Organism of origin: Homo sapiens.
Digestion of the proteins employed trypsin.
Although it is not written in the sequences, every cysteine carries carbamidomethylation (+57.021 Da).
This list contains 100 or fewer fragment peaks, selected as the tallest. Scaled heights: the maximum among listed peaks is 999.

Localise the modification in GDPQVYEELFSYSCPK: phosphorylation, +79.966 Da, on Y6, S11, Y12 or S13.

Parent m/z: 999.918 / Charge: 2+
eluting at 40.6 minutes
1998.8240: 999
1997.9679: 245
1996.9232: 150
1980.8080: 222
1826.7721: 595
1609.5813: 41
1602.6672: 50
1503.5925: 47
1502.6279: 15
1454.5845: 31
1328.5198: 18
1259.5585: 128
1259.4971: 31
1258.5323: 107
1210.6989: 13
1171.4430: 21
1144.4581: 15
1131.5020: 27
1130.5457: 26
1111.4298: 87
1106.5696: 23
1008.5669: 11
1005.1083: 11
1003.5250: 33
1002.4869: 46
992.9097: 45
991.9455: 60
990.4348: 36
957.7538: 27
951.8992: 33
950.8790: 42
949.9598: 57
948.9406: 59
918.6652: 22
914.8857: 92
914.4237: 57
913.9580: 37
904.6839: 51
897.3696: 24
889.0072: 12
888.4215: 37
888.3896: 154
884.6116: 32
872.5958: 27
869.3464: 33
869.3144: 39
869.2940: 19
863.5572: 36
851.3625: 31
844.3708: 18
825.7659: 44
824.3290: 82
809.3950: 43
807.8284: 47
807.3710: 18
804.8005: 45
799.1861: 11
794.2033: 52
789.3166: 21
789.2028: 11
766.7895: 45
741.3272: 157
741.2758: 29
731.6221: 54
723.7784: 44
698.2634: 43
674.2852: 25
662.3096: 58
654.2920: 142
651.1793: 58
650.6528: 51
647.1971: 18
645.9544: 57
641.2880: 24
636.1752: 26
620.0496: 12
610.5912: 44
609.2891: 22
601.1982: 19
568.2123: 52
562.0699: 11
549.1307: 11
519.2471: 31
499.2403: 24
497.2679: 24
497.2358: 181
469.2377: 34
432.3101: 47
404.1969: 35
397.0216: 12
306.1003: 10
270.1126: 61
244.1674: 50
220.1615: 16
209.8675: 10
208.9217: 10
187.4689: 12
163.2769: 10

y6 at 741.3272, y7 at 888.3896 and y10 at 1259.5585: consistent with Y6, not with S11. Supporting ion data: y5 at 654.2920, y6 at 741.3272 and y7 at 888.3896. Fit: Y6, not Y12. The assignment to Y6 agrees with y5 at 654.2920, y6 at 741.3272 and y7 at 888.3896, while the assignment to S13 does not. The peptide is GDPQVY[Phospho]EELFSYSCPK; the site is Y6.

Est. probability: 0.99
Matched peaks: 244.1674 y2 | 404.1969 y3 | 654.2920 y5 | 741.3272 y6 | 888.3896 y7 | 1259.5585 y10 | 1826.7721 y14 | 270.1126 b3 | 497.2358 b5 | 869.3144 b7 | 1111.4298 b9 | 1328.5198 b11-NH3 | 469.2377 a5 | 1998.8240 parent | 519.2471 int(EELF)